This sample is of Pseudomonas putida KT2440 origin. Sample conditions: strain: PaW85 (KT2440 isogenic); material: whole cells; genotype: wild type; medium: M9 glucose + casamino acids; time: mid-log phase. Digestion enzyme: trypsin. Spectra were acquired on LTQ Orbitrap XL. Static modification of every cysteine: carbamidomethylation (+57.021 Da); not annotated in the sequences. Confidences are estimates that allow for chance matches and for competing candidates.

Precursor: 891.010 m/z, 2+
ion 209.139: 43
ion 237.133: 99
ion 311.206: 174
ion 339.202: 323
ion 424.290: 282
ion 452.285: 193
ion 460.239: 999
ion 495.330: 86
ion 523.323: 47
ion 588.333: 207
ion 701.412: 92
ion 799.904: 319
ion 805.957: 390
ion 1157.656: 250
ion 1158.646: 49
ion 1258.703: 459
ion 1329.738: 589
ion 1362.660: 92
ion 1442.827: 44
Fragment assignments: 460.239 = y4; 588.333 = y5 +K; 701.412 = y6 +L; 1157.656 = y11; 1258.703 = y12 +T; 1329.738 = y13 +A; 1442.827 = y14 +L; 805.957 = y16 2+ +PA; 339.202 = b4; 452.285 = b5 +L; 523.323 = b6 +A; 311.206 = a4; 424.290 = a5; 495.330 = a6
Peptide matches:
- LGPALATGNSVVLKPSEK (confidence 0.90)
Modifications: none | Calculated monoisotopic mass: 1780.0094 Da | Intensity explained: 87% | Bond coverage: 8 of 17 | Protein match: 4-guanidinobutyraldehyde dehydrogenase (kauB, Q88CA3) | Residues: 178-195 | Measured neutral mass: 1780.005 Da